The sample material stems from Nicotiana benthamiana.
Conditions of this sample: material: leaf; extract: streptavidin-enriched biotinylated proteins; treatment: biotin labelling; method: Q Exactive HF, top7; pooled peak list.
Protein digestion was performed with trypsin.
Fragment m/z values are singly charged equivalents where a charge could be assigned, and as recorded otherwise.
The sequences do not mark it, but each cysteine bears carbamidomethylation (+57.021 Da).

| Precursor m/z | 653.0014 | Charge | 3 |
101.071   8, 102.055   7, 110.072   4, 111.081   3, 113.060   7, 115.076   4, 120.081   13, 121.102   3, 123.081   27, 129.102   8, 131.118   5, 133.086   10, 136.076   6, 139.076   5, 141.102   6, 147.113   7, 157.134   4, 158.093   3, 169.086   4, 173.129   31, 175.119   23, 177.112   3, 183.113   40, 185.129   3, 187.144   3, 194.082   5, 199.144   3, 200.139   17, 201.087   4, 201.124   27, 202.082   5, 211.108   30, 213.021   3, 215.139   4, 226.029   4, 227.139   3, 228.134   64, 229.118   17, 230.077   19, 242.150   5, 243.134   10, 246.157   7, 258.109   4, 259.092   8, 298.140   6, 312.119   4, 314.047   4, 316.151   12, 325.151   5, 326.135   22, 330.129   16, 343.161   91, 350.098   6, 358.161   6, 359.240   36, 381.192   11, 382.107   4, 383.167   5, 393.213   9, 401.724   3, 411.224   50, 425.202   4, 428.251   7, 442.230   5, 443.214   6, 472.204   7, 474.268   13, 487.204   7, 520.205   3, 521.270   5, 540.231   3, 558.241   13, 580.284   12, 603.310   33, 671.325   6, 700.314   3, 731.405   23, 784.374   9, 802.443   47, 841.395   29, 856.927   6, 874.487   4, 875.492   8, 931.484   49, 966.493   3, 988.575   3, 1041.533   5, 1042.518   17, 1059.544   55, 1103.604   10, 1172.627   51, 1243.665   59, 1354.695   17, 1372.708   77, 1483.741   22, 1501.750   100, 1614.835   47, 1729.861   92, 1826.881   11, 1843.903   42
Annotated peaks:
101.071	Q immonium
102.055	E immonium
157.134	internal-AL-CO
158.093	y1-NH3
175.119	y1
185.129	internal-AL
200.139	a2
201.087	internal-EA
201.124	internal-DL-CO
202.082	internal-ND-CO
211.108	b2-NH3
215.139	internal-LE-CO
228.134	b2
229.118	internal-DL
230.077	internal-ND
242.150	internal-LQ
243.134	internal-LE
246.157	y2
258.109	internal-QQ[Deamidated]
259.092	internal-EE
312.119	internal-EEA-H2O
325.151	b3-H2O
326.135	b3-NH3
330.129	internal-EEA
343.161	b3
358.161	internal-DLE
359.240	y3
393.213	y7-NH3^2
401.724	y7^2
442.230	internal-EALQ
443.214	internal-LEEA
472.204	internal-NDLE
474.268	y4
487.204	internal-DLEE
521.270	y9-H2O^2
603.310	y5
731.405	y6
802.443	y7
856.927	y15-NH3^2
931.484	y8
1041.533	y9-H2O
1042.518	y9-NH3
1059.544	y9
1172.627	y10
1243.665	y11
1354.695	b12
1372.708	y12
1483.741	b13
1501.750	y13
1614.835	y14
1729.861	y15
1826.881	y16-NH3
1843.903	y16
Top candidate: LNDLEEALQQ[Deamidated]AKEDLAR (firm, 99%)
Modified residues: deamidation on Q10; Calculated mass: 1955.9800 Da; Mass error: +1.2 ppm; Matched intensity: 75%; Bonds covered: 16 of 16; Neutral mass: 1955.982 Da; Residues the ladder does not order: none